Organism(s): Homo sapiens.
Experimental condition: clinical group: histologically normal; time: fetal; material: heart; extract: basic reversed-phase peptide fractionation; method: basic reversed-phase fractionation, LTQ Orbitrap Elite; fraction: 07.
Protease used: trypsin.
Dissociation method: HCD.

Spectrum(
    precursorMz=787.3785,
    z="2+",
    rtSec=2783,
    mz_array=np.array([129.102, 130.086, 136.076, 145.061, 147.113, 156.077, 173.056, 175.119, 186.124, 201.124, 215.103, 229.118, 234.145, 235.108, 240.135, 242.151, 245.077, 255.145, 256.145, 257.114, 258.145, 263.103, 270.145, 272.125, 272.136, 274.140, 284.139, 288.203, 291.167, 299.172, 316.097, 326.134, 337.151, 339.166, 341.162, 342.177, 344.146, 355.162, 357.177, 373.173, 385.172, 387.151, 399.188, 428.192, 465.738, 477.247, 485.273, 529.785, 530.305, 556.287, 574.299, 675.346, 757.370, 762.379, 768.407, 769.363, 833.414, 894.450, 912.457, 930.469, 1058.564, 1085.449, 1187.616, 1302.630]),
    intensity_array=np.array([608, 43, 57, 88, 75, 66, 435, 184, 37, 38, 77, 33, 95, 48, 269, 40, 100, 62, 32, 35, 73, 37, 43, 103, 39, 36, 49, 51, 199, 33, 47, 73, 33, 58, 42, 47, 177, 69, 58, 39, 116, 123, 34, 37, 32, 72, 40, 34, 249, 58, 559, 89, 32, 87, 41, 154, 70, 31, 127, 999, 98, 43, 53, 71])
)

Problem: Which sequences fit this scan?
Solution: [+43.0058]-EVDEKPASTPWGSK (high)

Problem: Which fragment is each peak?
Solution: 930.469 y9+, 129.102 y1-H2O+, 574.299 y5+, 173.056 b1+, 240.135 internal EK-H2O, 291.167 y3+, 344.146 internal VDE, 912.457 y9-H2O+, 387.151 b3+, 272.125 b2+, 245.077 internal DE, 1058.564 y10+, 234.145 y2+, 675.346 y6+, 145.061 a1+, 762.379 y7+, 215.103 internal VD, 147.113 y1+, 258.145 internal EK, 326.134 internal VDE-H2O, 477.247 y4+, 1302.630 y12+, 833.414 y8+, 355.162 internal DEK-H2O, 556.287 y5-H2O+, 357.177 internal PAST, 1187.616 y11+, 284.139 internal PW, 130.086 y1-NH3+, 341.162 internal PWG, 373.173 internal DEK, 428.192 internal PWGS, 274.140 y3-NH3+, 529.785 y10++, 465.738 y9++, 256.145 internal PW-CO

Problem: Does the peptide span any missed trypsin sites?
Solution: There are none.

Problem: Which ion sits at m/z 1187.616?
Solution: The signal at m/z 1187.616 corresponds to y11+, namely the last 11 residues (EKPASTPWGSK), charge 1+.